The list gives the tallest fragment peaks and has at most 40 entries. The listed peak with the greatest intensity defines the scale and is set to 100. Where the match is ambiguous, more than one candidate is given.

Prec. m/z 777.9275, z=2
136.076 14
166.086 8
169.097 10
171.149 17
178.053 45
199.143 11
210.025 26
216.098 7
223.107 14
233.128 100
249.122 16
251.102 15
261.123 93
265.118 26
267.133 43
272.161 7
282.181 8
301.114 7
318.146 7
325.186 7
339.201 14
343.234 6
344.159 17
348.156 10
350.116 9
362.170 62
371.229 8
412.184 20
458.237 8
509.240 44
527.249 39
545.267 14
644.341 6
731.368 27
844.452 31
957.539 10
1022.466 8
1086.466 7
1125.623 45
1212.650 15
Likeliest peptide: LTQSPAILSVSPGER - confident, 99%
Modifications: none; Chemical formula: C67H115N19O23; Calculated mass: 1553.8413 Da; Precursor error: -0.6 ppm; Matched intensity: 26%; Backbone bonds with an ion: 8 of 14; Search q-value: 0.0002; Observed mass: 1553.840 Da; Order taken from the database: L1-Q3, P5-A6, P12-R15
Assignments: 282.18 is PAI internal | 325.19 is b3-H2O | 344.16 is y3-NH3 | 458.24 is y4 | 527.25 is y5-H2O | 545.27 is y5 | 644.34 is y6 | 731.37 is y7 | 844.45 is y8 | 957.54 is y9 | 1125.62 is y11 | 1212.65 is y12

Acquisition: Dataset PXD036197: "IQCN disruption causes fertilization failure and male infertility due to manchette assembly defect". Sample: Mus musculus. The sample: strain: C57BL/6J; material: testis; time: 8 weeks of age; extract: calmodulin immunoprecipitation eluate. Digestion was done with trypsin. Mass spectrometer: Q Exactive HF. Fragments with a clear isotope pattern were recalculated as singly charged ions.